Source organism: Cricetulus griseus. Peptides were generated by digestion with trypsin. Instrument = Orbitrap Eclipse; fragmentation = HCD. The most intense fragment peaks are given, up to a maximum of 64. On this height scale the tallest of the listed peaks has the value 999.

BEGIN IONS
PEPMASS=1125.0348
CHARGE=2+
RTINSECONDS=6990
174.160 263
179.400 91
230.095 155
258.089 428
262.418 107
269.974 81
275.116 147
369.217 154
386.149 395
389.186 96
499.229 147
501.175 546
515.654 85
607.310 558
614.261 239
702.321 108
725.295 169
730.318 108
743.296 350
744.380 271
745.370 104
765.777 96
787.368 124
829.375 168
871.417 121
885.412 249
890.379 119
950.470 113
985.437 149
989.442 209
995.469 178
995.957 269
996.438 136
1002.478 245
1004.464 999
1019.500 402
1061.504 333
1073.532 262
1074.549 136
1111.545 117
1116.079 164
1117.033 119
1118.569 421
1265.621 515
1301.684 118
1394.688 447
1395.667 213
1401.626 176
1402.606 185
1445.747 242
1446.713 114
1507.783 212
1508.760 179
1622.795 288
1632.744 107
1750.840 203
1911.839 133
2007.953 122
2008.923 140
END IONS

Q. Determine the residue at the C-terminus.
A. Residue: glycine (G).

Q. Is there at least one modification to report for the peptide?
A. Yes, as follows: carbamidomethylation on C5.

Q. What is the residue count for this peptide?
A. Residues: 20.

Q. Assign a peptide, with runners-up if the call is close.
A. AGLPC(cam)QDLEFVQFHPTGIYG, high, 99%

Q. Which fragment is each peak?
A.
369.217 PTGI internal
386.149 PC(cam)Q internal
499.229 b5
607.310 y6
614.261 PC(cam)QDL internal
725.295 b7-NH3
744.380 y7
745.370 y13-H2O²⁺
995.469 y17-H2O²⁺
995.957 y17-NH3²⁺
1002.478 y9-NH3
1004.464 y17²⁺
1019.500 y9
1118.569 y10
1265.621 y11
1394.688 y12
1507.783 y13
1622.795 y14
1750.840 y15
2007.953 y17

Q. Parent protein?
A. Succinate dehydrogenase [ubiquinone] flavoprotein subunit, mitochondrial (Sdha, A0A3L7I877), residues 283 to 302; it is shared, with other genes numbering 1.

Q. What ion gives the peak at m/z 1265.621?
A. At m/z 1265.621 the ion is y11, which denotes the last 11 residues (FVQFHPTGIYG), charge 1+.

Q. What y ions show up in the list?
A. y6, y7, y9, y10, y11, y12, y13, y14, y15 and y17.